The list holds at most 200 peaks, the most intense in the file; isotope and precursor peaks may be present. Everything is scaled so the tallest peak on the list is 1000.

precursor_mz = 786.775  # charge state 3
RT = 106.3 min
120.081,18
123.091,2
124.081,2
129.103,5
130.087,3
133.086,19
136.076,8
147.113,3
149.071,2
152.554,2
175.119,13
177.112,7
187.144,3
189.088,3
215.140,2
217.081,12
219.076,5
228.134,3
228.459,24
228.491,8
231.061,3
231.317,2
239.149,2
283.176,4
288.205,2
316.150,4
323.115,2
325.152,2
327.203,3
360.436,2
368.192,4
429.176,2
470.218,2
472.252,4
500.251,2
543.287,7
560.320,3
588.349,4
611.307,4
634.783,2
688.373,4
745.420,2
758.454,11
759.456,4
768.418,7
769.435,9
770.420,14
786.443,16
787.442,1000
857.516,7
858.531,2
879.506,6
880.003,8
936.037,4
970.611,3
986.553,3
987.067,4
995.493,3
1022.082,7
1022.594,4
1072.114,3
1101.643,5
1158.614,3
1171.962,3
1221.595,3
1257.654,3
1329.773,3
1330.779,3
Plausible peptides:
- SEVATLTAAGKEVMLVGIGDKIR | 99%
PTMs: none
Cleavages seen: 14 of 22
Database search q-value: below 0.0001
Protein match: ATP synthase F(1) complex subunit gamma, mitochondrial (ATP5F1C, P36542)
Order not fixed by the main ion series: S1-E2, T7-K11, G17-I18, G19-K21
Fragment ions: [(175.12, "y(1)"), (288.21, "y(2)"), (588.35, "y(5)"), (758.45, "y(7)"), (857.52, "y(8)"), (970.61, "y(9)"), (1101.64, "y(10)"), (1329.77, "y(12)"), (879.51, "y(17)^2+"), (936.04, "y(18)^2+"), (986.55, "y(19)^2+"), (1022.08, "y(20)^2+"), (217.08, "b(2)"), (316.15, "b(3)"), (1158.61, "b(12)"), (1257.65, "b(13)"), (470.22, "b(5)-18"), (189.09, "a(2)"), (228.13, "int GIG"), (327.20, "int VGIG"), (759.46, "y(7) M+1"), (880.00, "y(17)^2+ M+1"), (1330.78, "y(12) M+1")]

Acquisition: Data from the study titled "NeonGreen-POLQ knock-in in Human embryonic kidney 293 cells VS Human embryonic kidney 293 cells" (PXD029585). Source species: Homo sapiens. Recorded for this sample: strain: HEK-293T; material: nuclear extract; extract: mNeonGreen-Trap immunoprecipitation. Cleavage enzyme: trypsin. Mass spectrometer: Orbitrap Exploris 480. Fragmentation method: HCD.